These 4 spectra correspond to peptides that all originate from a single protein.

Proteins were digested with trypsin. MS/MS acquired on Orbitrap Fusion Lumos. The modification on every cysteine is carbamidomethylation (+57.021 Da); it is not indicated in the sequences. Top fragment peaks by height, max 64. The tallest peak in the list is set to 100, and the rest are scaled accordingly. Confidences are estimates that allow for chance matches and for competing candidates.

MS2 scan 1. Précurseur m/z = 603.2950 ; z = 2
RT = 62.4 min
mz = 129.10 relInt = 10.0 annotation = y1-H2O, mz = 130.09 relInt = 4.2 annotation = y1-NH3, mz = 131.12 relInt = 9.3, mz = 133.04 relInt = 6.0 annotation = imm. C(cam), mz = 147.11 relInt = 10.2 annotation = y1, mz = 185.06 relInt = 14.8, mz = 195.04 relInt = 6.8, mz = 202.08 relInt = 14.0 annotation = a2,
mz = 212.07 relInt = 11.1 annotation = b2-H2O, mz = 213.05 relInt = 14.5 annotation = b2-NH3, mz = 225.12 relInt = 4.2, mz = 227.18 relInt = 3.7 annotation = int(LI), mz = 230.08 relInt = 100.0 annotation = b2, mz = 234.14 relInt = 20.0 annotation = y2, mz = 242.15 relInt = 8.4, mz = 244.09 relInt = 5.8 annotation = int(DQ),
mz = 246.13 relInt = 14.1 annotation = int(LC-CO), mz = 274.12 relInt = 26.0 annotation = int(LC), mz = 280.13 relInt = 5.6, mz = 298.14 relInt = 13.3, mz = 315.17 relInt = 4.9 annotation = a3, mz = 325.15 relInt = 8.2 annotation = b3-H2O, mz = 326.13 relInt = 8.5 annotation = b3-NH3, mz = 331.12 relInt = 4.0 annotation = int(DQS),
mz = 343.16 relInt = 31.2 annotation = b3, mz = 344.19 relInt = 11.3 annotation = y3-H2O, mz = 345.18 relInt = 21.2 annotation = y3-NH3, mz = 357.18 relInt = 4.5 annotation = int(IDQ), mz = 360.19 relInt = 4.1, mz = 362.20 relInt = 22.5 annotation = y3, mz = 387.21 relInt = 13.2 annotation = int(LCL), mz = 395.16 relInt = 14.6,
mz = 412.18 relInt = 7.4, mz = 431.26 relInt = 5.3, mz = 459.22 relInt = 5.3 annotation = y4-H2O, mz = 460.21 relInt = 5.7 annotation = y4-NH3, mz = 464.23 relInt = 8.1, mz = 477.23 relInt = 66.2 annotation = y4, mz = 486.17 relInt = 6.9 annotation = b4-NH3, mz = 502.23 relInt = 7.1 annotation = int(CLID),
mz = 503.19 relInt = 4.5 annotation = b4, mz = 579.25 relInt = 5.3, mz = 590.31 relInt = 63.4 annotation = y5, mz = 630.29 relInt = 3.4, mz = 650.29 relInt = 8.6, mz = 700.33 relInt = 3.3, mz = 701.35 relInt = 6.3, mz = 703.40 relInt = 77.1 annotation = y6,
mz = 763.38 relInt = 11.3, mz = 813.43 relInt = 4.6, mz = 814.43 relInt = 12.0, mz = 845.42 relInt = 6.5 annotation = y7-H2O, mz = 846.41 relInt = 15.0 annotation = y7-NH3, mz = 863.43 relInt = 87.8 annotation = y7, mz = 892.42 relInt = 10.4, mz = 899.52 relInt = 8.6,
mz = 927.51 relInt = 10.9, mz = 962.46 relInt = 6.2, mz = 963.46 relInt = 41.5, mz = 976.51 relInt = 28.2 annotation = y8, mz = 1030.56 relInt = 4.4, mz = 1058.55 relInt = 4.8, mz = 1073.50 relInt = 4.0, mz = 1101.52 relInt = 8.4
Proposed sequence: DNLCLIDQSK (secure)

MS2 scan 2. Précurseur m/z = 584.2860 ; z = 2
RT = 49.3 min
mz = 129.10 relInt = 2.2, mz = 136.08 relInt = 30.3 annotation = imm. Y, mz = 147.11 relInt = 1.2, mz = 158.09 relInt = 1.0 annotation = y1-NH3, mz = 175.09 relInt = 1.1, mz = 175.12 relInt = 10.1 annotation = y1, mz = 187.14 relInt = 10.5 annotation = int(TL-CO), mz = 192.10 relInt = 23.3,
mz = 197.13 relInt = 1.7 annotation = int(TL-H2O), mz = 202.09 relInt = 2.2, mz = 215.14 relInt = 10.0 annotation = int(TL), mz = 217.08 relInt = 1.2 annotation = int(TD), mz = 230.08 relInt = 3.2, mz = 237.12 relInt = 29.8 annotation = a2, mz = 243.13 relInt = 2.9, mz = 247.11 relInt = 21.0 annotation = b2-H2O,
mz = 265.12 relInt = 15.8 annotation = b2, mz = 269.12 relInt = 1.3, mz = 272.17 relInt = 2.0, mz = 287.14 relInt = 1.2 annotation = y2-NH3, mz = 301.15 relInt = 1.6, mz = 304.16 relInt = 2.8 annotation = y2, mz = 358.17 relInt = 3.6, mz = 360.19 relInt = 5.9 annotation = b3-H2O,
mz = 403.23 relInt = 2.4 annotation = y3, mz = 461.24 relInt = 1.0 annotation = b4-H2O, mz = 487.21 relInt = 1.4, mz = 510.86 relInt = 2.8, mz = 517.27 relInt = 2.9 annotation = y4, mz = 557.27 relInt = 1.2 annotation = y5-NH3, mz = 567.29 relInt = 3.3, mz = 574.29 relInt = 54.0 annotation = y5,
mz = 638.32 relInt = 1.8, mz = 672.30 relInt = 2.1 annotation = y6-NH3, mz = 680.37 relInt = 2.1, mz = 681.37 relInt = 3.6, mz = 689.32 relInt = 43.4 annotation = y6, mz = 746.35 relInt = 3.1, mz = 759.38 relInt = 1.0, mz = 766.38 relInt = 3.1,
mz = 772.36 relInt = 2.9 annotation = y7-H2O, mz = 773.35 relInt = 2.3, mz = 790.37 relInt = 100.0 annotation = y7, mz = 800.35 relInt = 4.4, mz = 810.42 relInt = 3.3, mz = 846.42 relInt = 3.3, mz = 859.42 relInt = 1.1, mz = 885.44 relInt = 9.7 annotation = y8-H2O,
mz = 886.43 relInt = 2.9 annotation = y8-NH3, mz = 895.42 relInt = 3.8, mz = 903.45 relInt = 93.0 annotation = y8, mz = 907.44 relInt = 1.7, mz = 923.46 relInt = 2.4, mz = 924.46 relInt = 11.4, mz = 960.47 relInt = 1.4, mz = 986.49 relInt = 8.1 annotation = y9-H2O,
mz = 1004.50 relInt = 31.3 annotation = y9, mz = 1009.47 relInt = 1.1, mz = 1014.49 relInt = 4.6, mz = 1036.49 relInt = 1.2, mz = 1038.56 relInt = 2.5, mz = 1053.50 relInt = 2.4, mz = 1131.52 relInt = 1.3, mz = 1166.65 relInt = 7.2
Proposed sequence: YTLTDGNVER (secure)

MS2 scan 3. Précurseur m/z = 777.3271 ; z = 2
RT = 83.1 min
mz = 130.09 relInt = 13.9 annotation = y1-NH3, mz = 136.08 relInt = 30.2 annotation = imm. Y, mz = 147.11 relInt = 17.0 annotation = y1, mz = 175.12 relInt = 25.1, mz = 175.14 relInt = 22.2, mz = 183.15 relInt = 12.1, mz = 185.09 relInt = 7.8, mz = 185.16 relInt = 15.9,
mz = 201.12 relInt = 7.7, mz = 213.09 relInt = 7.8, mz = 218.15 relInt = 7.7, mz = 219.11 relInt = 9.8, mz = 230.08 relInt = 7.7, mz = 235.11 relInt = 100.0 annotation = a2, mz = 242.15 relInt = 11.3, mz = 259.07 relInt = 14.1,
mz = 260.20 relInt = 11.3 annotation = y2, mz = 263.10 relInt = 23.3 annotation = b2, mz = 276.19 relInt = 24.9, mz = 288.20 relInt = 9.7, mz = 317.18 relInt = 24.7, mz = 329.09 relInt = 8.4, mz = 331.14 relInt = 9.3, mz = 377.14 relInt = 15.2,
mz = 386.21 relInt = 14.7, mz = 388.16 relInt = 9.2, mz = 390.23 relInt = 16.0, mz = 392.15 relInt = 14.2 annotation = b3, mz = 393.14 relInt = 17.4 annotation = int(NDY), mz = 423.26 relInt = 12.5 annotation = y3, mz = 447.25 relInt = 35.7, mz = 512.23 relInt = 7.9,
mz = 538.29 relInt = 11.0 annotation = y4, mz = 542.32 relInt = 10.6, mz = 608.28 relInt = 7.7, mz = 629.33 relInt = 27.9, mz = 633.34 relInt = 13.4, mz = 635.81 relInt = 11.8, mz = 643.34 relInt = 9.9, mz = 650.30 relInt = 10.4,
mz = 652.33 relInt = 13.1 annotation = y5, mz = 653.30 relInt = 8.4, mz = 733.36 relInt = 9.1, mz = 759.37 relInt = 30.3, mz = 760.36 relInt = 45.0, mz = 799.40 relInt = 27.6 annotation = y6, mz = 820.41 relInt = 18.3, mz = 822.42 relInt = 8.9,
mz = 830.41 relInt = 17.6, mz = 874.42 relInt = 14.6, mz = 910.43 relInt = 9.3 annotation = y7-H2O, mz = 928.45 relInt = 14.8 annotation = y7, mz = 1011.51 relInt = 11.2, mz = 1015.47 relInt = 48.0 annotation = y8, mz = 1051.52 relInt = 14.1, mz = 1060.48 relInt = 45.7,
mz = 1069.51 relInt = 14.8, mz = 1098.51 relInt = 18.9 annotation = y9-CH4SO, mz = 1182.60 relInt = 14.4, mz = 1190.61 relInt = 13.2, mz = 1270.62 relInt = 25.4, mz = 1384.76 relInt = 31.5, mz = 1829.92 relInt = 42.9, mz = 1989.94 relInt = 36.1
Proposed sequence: DFEM[+15.9949]SEFNDYIK (secure)

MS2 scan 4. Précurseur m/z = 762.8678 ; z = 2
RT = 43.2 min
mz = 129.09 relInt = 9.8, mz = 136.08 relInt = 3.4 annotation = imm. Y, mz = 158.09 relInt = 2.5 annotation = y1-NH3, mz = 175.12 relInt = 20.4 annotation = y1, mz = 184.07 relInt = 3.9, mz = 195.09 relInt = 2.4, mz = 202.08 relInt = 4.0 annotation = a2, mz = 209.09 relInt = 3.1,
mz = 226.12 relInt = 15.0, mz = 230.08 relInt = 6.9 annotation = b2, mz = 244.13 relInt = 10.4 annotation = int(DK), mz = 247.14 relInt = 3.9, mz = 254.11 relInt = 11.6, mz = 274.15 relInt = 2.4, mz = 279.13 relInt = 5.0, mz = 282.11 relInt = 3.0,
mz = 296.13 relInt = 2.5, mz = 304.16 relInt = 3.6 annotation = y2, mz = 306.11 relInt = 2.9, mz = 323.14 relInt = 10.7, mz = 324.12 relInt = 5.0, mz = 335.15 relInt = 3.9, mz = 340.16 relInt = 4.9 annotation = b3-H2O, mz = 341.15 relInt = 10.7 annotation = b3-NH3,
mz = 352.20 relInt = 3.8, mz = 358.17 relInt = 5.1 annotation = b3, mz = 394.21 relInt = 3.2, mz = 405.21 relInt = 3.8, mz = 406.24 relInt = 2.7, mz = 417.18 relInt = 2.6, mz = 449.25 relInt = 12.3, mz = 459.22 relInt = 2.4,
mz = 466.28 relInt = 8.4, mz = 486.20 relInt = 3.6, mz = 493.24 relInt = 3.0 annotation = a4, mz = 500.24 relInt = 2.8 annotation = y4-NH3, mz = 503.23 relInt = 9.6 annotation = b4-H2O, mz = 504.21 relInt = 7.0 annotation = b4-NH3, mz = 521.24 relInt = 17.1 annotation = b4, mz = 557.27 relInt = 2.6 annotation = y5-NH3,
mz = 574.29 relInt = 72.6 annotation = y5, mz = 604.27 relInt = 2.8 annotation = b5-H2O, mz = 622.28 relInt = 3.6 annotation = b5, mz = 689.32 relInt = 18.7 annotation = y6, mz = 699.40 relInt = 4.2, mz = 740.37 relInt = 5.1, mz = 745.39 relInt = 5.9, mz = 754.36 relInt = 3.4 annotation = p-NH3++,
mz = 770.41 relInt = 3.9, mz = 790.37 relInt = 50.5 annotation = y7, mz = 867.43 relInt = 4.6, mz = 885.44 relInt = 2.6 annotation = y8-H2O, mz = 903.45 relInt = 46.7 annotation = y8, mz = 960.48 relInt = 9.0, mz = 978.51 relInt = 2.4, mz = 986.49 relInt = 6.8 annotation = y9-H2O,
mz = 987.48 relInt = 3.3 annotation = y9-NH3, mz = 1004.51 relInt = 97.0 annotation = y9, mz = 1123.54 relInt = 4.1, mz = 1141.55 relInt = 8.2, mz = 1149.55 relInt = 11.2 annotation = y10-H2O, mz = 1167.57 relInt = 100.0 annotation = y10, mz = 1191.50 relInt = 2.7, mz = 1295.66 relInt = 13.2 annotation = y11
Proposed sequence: NDKYTLTDGNVER (secure)

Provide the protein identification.
Uncharacterized protein (g.22117, A0A1B6EJT4, Cuerna arida).

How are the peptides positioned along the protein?
DFEMSEFNDYIK (39-50), NDKYTLTDGNVER (73-85), YTLTDGNVER (76-85), DNLCLIDQSK (158-167).

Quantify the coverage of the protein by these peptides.
Coverage 14% (35/248 residues).